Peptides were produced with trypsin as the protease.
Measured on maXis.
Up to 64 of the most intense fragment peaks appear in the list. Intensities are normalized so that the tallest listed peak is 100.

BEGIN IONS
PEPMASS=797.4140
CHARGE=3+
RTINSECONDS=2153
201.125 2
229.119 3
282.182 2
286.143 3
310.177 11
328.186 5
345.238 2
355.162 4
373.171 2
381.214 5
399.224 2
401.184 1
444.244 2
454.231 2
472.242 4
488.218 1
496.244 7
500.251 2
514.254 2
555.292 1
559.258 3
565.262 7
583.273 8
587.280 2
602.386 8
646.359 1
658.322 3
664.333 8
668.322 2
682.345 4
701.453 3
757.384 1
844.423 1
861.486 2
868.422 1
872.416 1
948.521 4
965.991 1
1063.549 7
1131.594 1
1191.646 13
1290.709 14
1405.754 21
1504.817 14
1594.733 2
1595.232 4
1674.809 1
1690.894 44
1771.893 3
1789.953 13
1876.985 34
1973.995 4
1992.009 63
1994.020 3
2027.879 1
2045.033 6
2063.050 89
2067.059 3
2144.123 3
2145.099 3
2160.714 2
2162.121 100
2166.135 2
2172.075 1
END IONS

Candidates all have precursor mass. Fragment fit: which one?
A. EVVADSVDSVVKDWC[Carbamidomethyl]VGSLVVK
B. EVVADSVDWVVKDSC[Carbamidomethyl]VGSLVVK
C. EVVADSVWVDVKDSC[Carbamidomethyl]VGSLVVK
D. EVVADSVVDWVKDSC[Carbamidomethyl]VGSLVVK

Chosen: C (EVVADSVWVDVKDSC[Carbamidomethyl]VGSLVVK). Matched b and y ion counts: 14 for A, 17 for B, 19 for C and 17 for D.

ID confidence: 99%
Fragment assignments: 201.125 (a2) | 229.119 (b2) | 310.177 (b3-H2O) | 328.186 (b3) | 373.171 (int VADS) | 381.214 (b4-H2O) | 399.224 (b4) | 401.184 (int WVD) | 488.218 (int DSVW) | 496.244 (b5-H2O) | 500.251 (int VWVD) | 514.254 (b5) | 583.273 (b6-H2O) | 602.386 (y6) | 682.345 (b7-H2O) | 701.453 (y7) | 861.486 (y8) | 868.422 (b8-H2O) | 948.521 (y9) | 1063.549 (y10) | 1191.646 (y11) | 1290.709 (y12) | 1405.754 (y13) | 1504.817 (y14) | 1690.894 (y15) | 1789.953 (y16) | 1876.985 (y17) | 1973.995 (y18-H2O) | 1992.009 (y18) | 2045.033 (y19-H2O) | 2063.050 (y19) | 2144.123 (y20-H2O) | 2145.099 (y20-NH3) | 2162.121 (y20)